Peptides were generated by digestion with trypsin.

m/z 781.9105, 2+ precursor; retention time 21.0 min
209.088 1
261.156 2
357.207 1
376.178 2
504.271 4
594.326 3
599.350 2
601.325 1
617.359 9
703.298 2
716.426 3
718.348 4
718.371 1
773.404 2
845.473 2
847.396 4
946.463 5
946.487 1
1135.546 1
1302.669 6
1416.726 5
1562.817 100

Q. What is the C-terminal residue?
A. That is lysine (K).

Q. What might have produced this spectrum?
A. FIDKIVEEC(+57.02)GKPK
Confidence: high, 99%

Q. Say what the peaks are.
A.
mz,ion
718.348,y(6)
847.396,y(7)
946.463,y(8)
594.326,y(10)++
1302.669,y(11)
261.156,b(2)
617.359,b(5)
716.426,b(6)
845.473,b(7)
1416.726,b(12)
599.350,b(5)-H2O
773.404,parent-NH3++
1562.817,parent